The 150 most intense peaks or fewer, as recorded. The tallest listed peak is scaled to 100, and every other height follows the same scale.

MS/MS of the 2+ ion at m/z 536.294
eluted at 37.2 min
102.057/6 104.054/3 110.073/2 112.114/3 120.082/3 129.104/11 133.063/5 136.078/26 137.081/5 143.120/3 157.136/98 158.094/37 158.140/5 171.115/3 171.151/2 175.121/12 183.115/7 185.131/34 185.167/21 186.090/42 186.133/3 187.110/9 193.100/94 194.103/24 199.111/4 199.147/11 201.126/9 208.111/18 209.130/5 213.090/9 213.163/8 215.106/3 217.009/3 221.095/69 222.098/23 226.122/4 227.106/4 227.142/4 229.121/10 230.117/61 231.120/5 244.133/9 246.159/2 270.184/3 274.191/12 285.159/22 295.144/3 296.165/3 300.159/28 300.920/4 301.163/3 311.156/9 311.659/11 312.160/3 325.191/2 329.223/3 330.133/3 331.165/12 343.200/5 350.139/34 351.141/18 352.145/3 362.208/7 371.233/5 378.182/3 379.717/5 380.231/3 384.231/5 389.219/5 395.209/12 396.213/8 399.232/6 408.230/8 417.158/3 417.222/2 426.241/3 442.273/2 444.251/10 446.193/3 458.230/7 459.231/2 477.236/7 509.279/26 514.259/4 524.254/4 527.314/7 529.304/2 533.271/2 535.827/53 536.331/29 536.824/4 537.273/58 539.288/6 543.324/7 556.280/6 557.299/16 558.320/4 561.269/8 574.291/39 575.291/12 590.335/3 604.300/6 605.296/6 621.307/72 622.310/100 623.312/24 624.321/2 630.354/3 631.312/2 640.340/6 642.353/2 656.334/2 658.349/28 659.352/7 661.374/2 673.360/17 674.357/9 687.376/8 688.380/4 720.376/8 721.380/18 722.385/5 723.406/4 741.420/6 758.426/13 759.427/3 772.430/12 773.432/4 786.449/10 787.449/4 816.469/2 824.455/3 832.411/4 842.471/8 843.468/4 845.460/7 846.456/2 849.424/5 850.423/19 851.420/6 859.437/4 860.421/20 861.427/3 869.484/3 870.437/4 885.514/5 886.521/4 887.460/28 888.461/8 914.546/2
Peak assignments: y1 = 133.063, y2 = 230.117, y3 = 331.165, y6 = 673.360, y7 = 772.430, y8 = 887.460, b2 = 185.131, b3 = 300.159, b4 = 399.232, b5 = 514.259, b6 = 642.353, b7 = 741.420, b8 = 842.471, y2-NH3 = 213.090, y6-NH3 = 656.334, y8-NH3 = 870.437, b7-H2O = 723.406, b7-H2O(2+) = 362.208, b8-H2O = 824.455, a2 = 157.136, a4 = 371.233, int. KVT = 329.223, int. DVD = 330.133, int. VDK = 343.200, int. VDKV = 442.273, int. DKVT = 444.251, int. DVDK = 458.230, a2 13C = 158.140, b2 13C = 186.133, y2 13C = 231.120, b3 13C = 301.163, int. DVDK 13C = 459.231, y6 13C = 674.357, y7 13C = 773.432, b8 13C = 843.468, y8 13C = 888.461
Matches:
#1 ALDVDKVTPN, probability 99%
Modified residues: none; Chemical formula: C46H78N12O17; Bonds covered: 8 of 9; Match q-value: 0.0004; Order taken from the database: A1-L2

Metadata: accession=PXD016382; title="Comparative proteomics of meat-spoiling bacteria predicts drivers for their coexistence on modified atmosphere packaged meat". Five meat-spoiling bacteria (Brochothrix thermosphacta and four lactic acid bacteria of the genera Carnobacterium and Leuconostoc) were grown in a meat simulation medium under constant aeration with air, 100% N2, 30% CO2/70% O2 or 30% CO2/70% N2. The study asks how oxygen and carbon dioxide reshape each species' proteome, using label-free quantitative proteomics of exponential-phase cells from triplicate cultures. Recorded for this sample: material: bacterial cells; medium: meat simulation medium; time: exponential growth phase. Digest: trypsin. The instrument was Q Exactive HF-X, and the fragmentation method was HCD.